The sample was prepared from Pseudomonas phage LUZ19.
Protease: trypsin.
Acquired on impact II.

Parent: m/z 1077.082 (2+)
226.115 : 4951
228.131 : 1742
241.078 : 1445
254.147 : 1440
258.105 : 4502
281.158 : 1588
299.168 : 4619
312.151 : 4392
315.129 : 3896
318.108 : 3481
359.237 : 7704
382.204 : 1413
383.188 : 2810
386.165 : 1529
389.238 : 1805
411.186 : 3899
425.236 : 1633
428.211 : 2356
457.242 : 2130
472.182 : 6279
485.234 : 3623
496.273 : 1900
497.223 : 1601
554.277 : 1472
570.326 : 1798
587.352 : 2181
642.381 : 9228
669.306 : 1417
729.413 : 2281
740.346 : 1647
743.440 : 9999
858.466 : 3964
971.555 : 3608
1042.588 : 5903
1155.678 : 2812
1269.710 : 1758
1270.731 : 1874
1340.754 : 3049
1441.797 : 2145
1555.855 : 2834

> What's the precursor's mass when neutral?
2152.149 Da, from (m/z − 1.00728) × 2.

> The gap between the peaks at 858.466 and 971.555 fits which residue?
A difference of 113.089 is observed; it matches leucine or isoleucine (L/I), residue mass 113.084.

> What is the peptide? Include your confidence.
AVQEGINTANLALDGVLDAIR
Confidence in the match: high
Other contenders: none

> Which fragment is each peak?
y7 743.440; y3 359.237; y10 1042.588; b3 299.168; y8 858.466; b4-NH3 411.186; int(QEG) 315.129; b5 485.234; y9 971.555; y13 1340.754; y15 1555.855; y11 1155.678; b4 428.211; y5 587.352; y14 1441.797; y4-NH3 457.242; y5-NH3 570.326; y12 1269.710; b3-H2O 281.158

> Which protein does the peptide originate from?
Phage particle protein (gp38, A9J7C7), residues 100 to 120.